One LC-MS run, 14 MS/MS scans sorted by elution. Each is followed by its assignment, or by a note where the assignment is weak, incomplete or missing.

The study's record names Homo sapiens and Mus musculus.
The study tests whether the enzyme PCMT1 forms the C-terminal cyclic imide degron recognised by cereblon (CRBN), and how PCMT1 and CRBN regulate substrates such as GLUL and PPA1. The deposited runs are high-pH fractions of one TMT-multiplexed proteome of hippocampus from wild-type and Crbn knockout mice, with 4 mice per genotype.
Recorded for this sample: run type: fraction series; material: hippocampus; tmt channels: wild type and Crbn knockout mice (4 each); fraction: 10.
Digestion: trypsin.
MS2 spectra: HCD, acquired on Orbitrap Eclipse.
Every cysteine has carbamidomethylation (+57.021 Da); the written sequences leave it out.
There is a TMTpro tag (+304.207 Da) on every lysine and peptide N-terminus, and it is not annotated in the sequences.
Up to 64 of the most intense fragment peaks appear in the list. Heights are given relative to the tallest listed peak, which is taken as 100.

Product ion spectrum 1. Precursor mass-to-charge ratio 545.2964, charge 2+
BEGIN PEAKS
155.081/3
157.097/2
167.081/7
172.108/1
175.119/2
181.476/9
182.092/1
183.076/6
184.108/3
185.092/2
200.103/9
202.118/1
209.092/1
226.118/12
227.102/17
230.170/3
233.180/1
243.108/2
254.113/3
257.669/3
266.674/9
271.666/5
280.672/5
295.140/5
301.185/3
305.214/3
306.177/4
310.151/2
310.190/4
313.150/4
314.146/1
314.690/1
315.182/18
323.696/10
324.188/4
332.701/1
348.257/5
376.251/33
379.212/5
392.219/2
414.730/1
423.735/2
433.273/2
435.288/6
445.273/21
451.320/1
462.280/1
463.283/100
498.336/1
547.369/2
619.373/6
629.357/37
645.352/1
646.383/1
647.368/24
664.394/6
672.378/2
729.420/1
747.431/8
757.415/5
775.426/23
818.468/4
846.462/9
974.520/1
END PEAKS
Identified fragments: b1+ (376.251); b2+ (463.283); b4+ (647.368); b5+ (775.426); b6+ (846.462); b7+ (974.520); y2-H2O+ (226.118); y2-NH3+ (227.102); b2-H2O+ (445.273); b4-H2O+ (629.357); b5-H2O+ (757.415); a1+ (348.257); a2+ (435.288); a4+ (619.373); a5+ (747.431); a6+ (818.468); internal SP-CO (157.097); internal SP-H2O (167.081); internal QA-CO (172.108); internal SP (185.092); internal QA (200.103); internal PSQ-H2O (295.140); internal PSQ (313.150); tag ion (305.214)
Peptide call: ASPSQAQP (0.95)
Modifications: only the fixed ones
Precursor error: -0.4 ppm
Bond coverage: 6 of 7
From protein: Isoform Ib of Synapsin-1 (Syn1, O88935-1)
Species: Mus musculus

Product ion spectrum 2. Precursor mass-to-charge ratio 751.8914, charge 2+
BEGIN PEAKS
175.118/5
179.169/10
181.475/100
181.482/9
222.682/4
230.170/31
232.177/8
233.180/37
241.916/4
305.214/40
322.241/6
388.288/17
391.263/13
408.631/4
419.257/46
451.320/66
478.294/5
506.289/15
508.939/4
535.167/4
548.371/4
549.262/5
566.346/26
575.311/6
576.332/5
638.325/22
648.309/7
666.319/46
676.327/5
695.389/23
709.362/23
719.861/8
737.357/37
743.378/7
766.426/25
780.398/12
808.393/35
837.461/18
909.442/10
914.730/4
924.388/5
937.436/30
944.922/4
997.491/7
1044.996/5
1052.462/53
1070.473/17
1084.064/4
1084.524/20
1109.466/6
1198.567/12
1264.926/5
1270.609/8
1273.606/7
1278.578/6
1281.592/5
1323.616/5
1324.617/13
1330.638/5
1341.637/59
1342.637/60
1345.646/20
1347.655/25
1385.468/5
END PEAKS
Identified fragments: y1+ (451.320); y2+ (566.346); y3+ (695.389); y4+ (766.426); y5+ (837.461); y6+ (997.491); y7+ (1084.524); b1+ (419.257); b2+ (506.289); b3+ (666.319); b4+ (737.357); b5+ (808.393); b6+ (937.436); b7+ (1052.462); b3-H2O+ (648.309); a1+ (391.263); a2+ (478.294); a3+ (638.325); a4+ (709.362); a5+ (780.398); a6+ (909.442); precursor-NH3++ (743.378); tag ion (305.214)
Peptide call: NSCAAEDK (0.99)
Modifications: only the fixed ones
Precursor error: -0.6 ppm
Bond coverage: 7 of 7
From protein: Glycine amidinotransferase, mitochondrial (Gatm, Q9D964)
Species: Mus musculus

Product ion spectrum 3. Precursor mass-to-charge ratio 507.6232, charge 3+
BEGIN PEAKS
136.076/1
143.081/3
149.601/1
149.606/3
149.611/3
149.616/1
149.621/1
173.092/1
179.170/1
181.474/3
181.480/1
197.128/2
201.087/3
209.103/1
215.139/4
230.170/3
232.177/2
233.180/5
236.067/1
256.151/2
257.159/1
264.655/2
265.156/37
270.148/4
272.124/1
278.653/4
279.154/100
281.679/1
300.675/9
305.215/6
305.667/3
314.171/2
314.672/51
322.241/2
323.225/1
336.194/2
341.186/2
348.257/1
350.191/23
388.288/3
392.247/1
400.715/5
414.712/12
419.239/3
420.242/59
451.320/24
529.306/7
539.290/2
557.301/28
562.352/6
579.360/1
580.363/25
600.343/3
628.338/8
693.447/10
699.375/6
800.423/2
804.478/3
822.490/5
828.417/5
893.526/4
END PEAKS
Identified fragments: y1+ (451.320); y2+ (580.363); y3+ (693.447); y4+ (822.490); y5+ (893.526); b1+ (420.242); b2+ (557.301); b2++ (279.154); b3+ (628.338); b3++ (314.672); b4+ (699.375); b4++ (350.191); b5+ (828.417); b5++ (414.712); y2-H2O+ (562.352); y2-H2O++ (281.679); y4-H2O+ (804.478); b2-H2O+ (539.290); b2-H2O++ (270.148); b3-H2O++ (305.667); b4-H2O++ (341.186); a1+ (392.247); a2+ (529.306); a3+ (600.343); a5+ (800.423); internal AA (143.081); internal AE-CO (173.092); internal AE (201.087); internal HA (209.103); internal AAE (272.124); internal AEI (314.171); tag ion (305.215)
Peptide call: DHAAEIEK (0.99)
Modifications: only the fixed ones
Precursor error: -0.9 ppm
Bond coverage: 7 of 7
From protein: Nesprin-1 (Syne1, Q6ZWR6)
Species: Mus musculus

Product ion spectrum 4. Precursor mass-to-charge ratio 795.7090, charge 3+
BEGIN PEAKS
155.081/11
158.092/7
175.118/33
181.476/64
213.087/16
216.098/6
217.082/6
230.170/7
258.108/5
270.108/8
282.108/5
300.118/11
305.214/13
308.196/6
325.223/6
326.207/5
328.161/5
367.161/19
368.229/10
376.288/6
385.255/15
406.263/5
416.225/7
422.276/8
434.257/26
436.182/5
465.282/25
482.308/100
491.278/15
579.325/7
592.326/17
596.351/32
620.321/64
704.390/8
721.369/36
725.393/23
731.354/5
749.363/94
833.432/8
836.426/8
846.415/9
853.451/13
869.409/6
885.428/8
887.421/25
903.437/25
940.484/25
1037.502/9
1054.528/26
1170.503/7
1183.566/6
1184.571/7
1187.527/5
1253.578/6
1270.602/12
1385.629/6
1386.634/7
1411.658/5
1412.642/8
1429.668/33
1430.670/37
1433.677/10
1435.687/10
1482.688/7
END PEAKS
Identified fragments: y1+ (175.118); y3+ (385.255); y4+ (482.308); y5+ (596.351); y6+ (725.393); y7+ (853.451); y8+ (940.484); y9+ (1054.528); y10+ (1183.566); y11+ (1270.602); y12+ (1385.629); y13+ (1482.688); b1+ (434.257); b2+ (491.278); b3+ (620.321); b4+ (749.363); b5+ (846.415); b6+ (903.437); y1-NH3+ (158.092); y3-NH3+ (368.229); y4-NH3+ (465.282); y5-NH3+ (579.325); y7-NH3+ (836.426); y9-NH3+ (1037.502); y11-NH3+ (1253.578); b4-H2O+ (731.354); b6-H2O+ (885.428); a1+ (406.263); a3+ (592.326); a4+ (721.369); internal PG (155.081); internal PD (213.087); internal SQ (216.098); internal SE (217.082); internal QE (258.108); internal GPD (270.108); internal PDS-H2O (282.108); internal PDS (300.118); internal PPL (308.196); internal PGPD (367.161); tag ion (305.214); y10+ isotope (1184.571); y12+ isotope (1386.634)
Peptide call: EGEEPGPDSENSQENPPLR (0.99)
Modifications: only the fixed ones
Precursor error: -0.0 ppm
Bond coverage: 17 of 18
From protein: MAP kinase-activating death domain protein (Madd, Q80U28)
Species: Mus musculus

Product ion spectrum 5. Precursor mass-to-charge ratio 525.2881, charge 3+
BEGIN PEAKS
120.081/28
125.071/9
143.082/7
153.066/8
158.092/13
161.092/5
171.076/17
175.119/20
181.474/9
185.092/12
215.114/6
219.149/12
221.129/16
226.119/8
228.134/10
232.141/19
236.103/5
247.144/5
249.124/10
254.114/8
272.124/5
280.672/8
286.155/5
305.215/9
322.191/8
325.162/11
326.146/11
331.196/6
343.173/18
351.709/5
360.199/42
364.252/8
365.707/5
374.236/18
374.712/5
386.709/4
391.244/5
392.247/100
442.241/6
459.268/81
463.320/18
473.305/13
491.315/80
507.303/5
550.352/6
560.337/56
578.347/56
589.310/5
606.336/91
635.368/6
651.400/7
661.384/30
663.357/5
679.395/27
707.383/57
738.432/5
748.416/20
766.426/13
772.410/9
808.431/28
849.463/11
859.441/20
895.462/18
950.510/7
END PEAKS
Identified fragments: y1+ (175.119); y2+ (232.141); y3+ (360.199); y4+ (459.268); y5+ (606.336); y6+ (707.383); y7+ (808.431); y8+ (895.462); b1+ (392.247); b2+ (491.315); b3+ (578.347); b4+ (679.395); b5+ (766.426); y1-NH3+ (158.092); y2-NH3+ (215.114); y3-NH3+ (343.173); y4-NH3+ (442.241); y5-NH3+ (589.310); b2-H2O+ (473.305); b3-H2O+ (560.337); b4-H2O+ (661.384); b5-H2O+ (748.416); b6-H2O+ (849.463); b7-H2O+ (950.510); a1+ (364.252); a2+ (463.320); a3+ (550.352); a4+ (651.400); a5+ (738.432); internal FV-CO (219.149); internal TF-CO (221.129); internal VQ (228.134); internal FV (247.144); internal TF (249.124); imm. F (120.081); tag ion (305.215)
Peptide call: SVSTSTTFVQGR (0.99)
Modifications: only the fixed ones
Precursor error: -0.5 ppm
Bond coverage: 11 of 11

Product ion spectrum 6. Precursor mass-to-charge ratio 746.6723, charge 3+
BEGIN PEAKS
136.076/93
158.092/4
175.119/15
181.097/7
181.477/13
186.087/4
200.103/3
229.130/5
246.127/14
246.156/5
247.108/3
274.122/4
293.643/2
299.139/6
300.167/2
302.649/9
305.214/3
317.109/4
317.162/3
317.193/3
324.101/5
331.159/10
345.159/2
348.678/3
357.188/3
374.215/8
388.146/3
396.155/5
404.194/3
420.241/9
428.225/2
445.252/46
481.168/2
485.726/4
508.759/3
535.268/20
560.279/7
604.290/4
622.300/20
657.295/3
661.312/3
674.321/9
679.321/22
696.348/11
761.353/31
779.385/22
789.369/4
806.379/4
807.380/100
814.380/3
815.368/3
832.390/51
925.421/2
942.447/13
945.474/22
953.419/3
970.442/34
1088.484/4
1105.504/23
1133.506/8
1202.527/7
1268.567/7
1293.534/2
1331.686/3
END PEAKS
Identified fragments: y1+ (175.119); y2+ (246.156); y3+ (317.193); y4+ (374.215); y5+ (445.252); y6+ (560.279); y7+ (674.321); y8+ (761.353); y9+ (832.390); y10+ (945.474); y11+ (1105.504); y12+ (1268.567); b1+ (420.241); b2+ (535.268); b3+ (622.300); b4+ (679.321); b5+ (807.380); b6+ (970.442); b7+ (1133.506); b8+ (1293.534); y1-NH3+ (158.092); y2-NH3+ (229.130); y3-NH3+ (300.167); y4-NH3+ (357.188); y5-NH3+ (428.225); y7-NH3+ (657.295); y9-H2O+ (814.380); y9-NH3+ (815.368); y11-NH3+ (1088.484); b3-H2O+ (604.290); b4-H2O+ (661.312); b5-H2O+ (789.369); b6-NH3+ (953.419); a5+ (779.385); a6+ (942.447); internal GQ (186.087); internal AGA (200.103); internal CI-CO (246.127); internal CI (274.122); internal SND (317.109); internal YC (324.101); internal CIA (345.159); internal DSGQ (388.146); imm. Y (136.076); tag ion (305.214)
Peptide call: DDSGQYYCIASNDAGAAR (0.99)
Modifications: only the fixed ones
Precursor error: -1.3 ppm
Bond coverage: 17 of 17
From protein: Junctional adhesion molecule C (Jam3, Q9D8B7)
Species: Mus musculus

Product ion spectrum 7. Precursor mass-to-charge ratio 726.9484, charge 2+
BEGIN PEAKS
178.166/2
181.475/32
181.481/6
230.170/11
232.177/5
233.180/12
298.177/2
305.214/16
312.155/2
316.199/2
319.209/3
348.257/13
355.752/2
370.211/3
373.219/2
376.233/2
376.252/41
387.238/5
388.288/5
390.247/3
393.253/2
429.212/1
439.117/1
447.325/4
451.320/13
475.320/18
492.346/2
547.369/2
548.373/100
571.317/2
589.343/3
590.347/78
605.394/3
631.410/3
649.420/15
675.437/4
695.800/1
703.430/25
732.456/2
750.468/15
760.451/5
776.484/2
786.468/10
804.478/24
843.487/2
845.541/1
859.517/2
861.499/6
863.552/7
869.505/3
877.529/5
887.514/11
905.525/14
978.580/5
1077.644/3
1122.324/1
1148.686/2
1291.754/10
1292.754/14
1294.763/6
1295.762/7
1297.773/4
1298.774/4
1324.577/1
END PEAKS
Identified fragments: y1+ (451.320); y2+ (548.373); y3+ (649.420); y4+ (750.468); y5+ (863.552); y6+ (978.580); y7+ (1077.644); b1+ (376.252); b2+ (475.320); b3+ (590.347); b4+ (703.430); b5+ (804.478); b6+ (905.525); y3-H2O+ (631.410); y4-H2O+ (732.456); y5-H2O+ (845.541); b5-H2O+ (786.468); b6-H2O+ (887.514); a1+ (348.257); a2+ (447.325); a4+ (675.437); a5+ (776.484); a6+ (877.529); tag ion (305.214)
Peptide call: AVDITTPK (0.99)
Modifications: only the fixed ones
Precursor error: -1.5 ppm
Bond coverage: 7 of 7

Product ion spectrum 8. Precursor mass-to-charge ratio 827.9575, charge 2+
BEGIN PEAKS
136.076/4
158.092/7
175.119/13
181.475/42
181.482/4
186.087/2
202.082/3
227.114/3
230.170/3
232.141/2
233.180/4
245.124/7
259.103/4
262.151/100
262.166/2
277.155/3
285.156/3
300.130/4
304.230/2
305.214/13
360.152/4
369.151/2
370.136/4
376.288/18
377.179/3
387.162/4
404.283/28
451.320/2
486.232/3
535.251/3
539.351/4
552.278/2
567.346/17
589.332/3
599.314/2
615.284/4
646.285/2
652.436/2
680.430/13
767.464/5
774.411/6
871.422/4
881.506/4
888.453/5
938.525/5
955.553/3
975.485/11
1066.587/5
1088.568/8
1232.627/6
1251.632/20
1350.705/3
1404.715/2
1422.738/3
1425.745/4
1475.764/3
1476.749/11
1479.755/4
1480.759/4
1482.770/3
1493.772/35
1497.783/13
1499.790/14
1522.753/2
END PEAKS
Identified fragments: y1+ (175.119); y2+ (262.151); y3+ (377.179); y5+ (589.332); y7+ (774.411); y8+ (888.453); y9+ (975.485); y10+ (1088.568); y11+ (1251.632); b1+ (404.283); b2+ (567.346); b3+ (680.430); b4+ (767.464); b5+ (881.506); b6+ (938.525); b7+ (1066.587); y1-NH3+ (158.092); y2-NH3+ (245.124); y3-NH3+ (360.152); y8-NH3+ (871.422); a1+ (376.288); a2+ (539.351); a3+ (652.436); internal GQ (186.087); internal SN (202.082); internal SNG (259.103); internal YI (277.155); internal GQV (285.156); internal NGQ (300.130); internal SNGQ (387.162); imm. Y (136.076); tag ion (305.214)
Peptide call: VYISNGQVLDSR (0.99)
Modifications: only the fixed ones
Precursor error: -0.4 ppm
Bond coverage: 10 of 11

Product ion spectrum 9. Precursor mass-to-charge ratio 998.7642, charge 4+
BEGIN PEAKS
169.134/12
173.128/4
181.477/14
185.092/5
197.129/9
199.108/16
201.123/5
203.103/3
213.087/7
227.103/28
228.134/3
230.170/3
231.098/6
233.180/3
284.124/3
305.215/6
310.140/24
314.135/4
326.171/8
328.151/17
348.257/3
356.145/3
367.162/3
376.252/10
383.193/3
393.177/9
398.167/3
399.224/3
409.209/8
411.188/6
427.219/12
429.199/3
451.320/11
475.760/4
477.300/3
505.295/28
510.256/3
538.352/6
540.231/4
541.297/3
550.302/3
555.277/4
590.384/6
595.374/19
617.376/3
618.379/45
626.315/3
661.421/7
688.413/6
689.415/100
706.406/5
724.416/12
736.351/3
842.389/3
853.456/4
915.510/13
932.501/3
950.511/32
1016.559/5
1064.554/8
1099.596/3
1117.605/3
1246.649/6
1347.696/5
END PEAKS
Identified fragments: y1+ (451.320); y2+ (538.352); y3+ (595.374); y4+ (724.416); y5+ (853.456); y6+ (950.511); y6++ (475.760); y7+ (1064.554); b1+ (376.252); b2+ (505.295); b3+ (618.379); b4+ (689.415); b6+ (915.510); b7+ (1016.559); b8+ (1117.605); b9+ (1246.649); b10+ (1347.696); y4-H2O+ (706.406); y6-H2O+ (932.501); b8-H2O+ (1099.596); a1+ (348.257); a2+ (477.300); a3+ (590.384); a4+ (661.421); internal PV-CO (169.134); internal TV-CO (173.128); internal TT-H2O (185.092); internal PV (197.129); internal TP (199.108); internal TV (201.123); internal TT (203.103); internal ET-H2O (213.087); internal PE (227.103); internal VQ (228.134); internal ET (231.098); internal PET-H2O (310.140); internal PVE (326.171); internal PET (328.151); internal PEE (356.145); internal ETPV (427.219); internal PETT (429.199); internal PETVQ (555.277); internal PETVQA (626.315); tag ion (305.215)
Peptide call: AELAPETTETPVETPETVQATDLSLNPEEGSK (0.99)
Modifications: only the fixed ones
Precursor error: -0.4 ppm
Bond coverage: 16 of 31
From protein: Proline-rich transmembrane protein 2 (Prrt2, E9PUL5)
Species: Mus musculus

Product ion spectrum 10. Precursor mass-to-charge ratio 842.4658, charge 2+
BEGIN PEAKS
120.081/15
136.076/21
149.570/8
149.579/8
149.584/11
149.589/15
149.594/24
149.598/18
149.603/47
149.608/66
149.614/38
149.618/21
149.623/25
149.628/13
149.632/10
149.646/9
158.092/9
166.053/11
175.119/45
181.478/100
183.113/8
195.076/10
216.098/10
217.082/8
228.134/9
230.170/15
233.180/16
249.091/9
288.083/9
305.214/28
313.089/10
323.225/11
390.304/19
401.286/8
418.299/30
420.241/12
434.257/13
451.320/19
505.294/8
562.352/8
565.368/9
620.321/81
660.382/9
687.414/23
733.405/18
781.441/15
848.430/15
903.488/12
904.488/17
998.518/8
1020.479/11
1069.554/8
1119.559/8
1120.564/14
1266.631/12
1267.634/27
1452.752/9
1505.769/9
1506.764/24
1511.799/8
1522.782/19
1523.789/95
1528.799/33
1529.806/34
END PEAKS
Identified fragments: y1+ (175.119); y3+ (401.286); y6+ (687.414); y8+ (903.488); y10+ (1119.559); y11+ (1266.631); b1+ (418.299); b2+ (565.368); b4+ (781.441); y1-NH3+ (158.092); a1+ (390.304); imm. F (120.081); tag ion (305.214)
Peptide call: LFSESEASQILR (0.99)
Modifications: only the fixed ones
Precursor error: +0.4 ppm
Bond coverage: 6 of 11
From protein: Ribosomal protein S6 kinase alpha-4 (Rps6ka4, Q9Z2B9)
Species: Mus musculus

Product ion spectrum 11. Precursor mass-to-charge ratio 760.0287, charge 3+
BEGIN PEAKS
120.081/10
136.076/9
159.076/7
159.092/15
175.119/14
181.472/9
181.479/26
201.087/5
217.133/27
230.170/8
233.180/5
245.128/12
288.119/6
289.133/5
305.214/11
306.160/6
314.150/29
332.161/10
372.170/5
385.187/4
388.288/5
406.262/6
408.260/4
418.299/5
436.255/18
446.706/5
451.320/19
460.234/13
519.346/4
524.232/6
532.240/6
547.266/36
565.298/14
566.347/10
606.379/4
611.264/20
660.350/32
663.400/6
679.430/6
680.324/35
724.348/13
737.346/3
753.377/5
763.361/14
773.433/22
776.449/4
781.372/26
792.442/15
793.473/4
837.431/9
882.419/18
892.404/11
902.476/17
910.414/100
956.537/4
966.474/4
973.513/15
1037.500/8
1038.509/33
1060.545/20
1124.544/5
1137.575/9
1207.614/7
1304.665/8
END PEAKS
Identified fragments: y1+ (175.119); y2+ (306.160); y4+ (524.232); y5+ (611.264); y6+ (724.348); y7+ (837.431); y8+ (966.474); y10+ (1124.544); b1+ (436.255); b2+ (565.298); b3+ (680.324); b4+ (781.372); b5+ (910.414); y2-NH3+ (289.133); y4-CH4SO+ (460.234); y5-CH4SO+ (547.266); y6-CH4SO+ (660.350); y7-CH4SO+ (773.433); y8-CH4SO+ (902.476); y9-CH4SO+ (973.513); y10-CH4SO+ (1060.545); y11-CH4SO+ (1207.614); y12-CH4SO+ (1304.665); b4-H2O+ (763.361); b5-H2O+ (892.404); a1+ (408.260); a4+ (753.377); a5+ (882.419); internal SAE (288.119); internal PFS-H2O (314.150); internal PFS (332.161); internal PFSAE (532.240); imm. F (120.081); tag ion (305.214)
Peptide call: MEDTEPFSAELLSAM(ox)MR (0.98)
Modifications: oxidation on M15
Precursor error: -0.4 ppm
Bond coverage: 13 of 16

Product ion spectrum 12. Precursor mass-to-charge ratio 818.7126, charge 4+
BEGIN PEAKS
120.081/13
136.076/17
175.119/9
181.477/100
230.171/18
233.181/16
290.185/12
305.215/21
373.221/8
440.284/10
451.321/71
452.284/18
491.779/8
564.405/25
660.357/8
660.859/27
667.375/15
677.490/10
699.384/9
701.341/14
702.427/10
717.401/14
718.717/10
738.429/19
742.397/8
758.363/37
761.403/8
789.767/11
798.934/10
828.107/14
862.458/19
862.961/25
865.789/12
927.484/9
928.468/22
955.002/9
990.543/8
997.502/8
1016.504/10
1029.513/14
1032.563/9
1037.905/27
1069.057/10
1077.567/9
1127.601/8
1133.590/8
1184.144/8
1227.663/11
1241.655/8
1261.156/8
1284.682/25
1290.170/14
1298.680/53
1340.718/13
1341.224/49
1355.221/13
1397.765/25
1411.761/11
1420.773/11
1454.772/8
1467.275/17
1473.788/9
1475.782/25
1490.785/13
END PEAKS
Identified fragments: y1+ (451.321); y2+ (564.405); y3+ (677.490); b1+ (452.284); b10++ (742.397); b20+++ (865.789); b3-NH3+ (738.429); b12-NH3++ (862.458); imm. F (120.081); tag ion (305.215); b12-NH3++ isotope (862.961)
Peptide call: FFRPENTTVSTRPSVEQLSNLIK (0.60)

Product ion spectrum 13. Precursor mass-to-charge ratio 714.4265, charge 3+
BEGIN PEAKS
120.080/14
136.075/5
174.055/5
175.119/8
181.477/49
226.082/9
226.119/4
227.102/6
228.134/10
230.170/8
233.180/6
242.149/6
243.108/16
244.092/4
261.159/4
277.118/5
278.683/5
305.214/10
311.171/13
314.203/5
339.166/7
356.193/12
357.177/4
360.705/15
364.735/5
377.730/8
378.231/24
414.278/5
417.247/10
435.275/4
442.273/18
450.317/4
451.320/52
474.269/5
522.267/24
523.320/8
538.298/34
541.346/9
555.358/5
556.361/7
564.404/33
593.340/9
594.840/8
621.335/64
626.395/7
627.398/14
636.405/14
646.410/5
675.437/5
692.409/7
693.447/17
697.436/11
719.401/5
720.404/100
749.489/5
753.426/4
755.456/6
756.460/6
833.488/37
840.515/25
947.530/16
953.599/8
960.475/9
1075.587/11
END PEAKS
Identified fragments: y1+ (451.320); y2+ (564.404); y3+ (693.447); y4+ (840.515); y5+ (953.599); b2+ (522.267); b3+ (621.335); b4+ (720.404); b5+ (833.488); b6+ (947.530); b7+ (1075.587); y3-H2O+ (675.437); a3+ (593.340); a4+ (692.409); internal LN (228.134); internal QL (242.149); internal NQ (243.108); internal LF (261.159); internal FE (277.118); internal LNQ (356.193); imm. F (120.080); tag ion (305.214)
Peptide call: GCVVLNQLLFELK (0.99)
Modifications: only the fixed ones
Precursor error: +0.1 ppm
Bond coverage: 11 of 12

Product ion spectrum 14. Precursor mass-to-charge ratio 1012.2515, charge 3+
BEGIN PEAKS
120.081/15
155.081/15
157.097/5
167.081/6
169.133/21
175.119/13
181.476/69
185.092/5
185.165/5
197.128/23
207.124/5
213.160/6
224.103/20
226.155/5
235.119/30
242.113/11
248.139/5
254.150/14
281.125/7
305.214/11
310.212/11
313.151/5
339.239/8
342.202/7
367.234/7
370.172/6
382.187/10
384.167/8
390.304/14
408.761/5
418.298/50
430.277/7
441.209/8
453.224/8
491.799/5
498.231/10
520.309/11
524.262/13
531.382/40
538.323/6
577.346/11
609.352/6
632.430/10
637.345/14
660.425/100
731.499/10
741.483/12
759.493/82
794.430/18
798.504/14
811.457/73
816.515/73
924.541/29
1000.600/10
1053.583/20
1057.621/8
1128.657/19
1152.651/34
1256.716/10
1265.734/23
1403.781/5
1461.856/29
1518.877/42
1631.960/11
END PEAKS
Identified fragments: y1+ (175.119); y4+ (430.277); y5+ (577.346); y7+ (811.457); y8+ (924.541); y9+ (1053.583); y10+ (1152.651); y11+ (1265.734); y13+ (1461.856); y14+ (1518.877); y15+ (1631.960); b1+ (418.298); b2+ (531.382); b3+ (660.425); b4+ (759.493); b5+ (816.515); b7+ (1000.600); b8+ (1057.621); b9+ (1128.657); b10+ (1256.716); b11+ (1403.781); y7-NH3+ (794.430); b4-H2O+ (741.483); b5-H2O+ (798.504); a1+ (390.304); a3+ (632.430); a4+ (731.499); internal GP (155.081); internal VG (157.097); internal PS-H2O (167.081); internal PV-CO (169.133); internal PS (185.092); internal VI-CO (185.165); internal PV (197.128); internal PH-CO (207.124); internal VI (213.160); internal GPS-H2O (224.103); internal PH (235.119); internal GPS (242.113); internal VGP (254.150); internal PVI (310.212); internal PSGA (313.151); internal IEV (342.202); internal LGPV (367.234); internal PHF (382.187); internal PSGAQ (441.209); internal PHFA (453.224); internal PHFAA (524.262); internal PVIVE (538.323); internal PHFAAL (637.345); imm. F (120.081); tag ion (305.214)
Peptide call: LIEVGPSGAQFLGPVIVEIPHFAALR (0.99)
Modifications: only the fixed ones
Precursor error: -0.4 ppm
Bond coverage: 20 of 25
From protein: Ankyrin-2 (Ank2, Q8C8R3)
Species: Mus musculus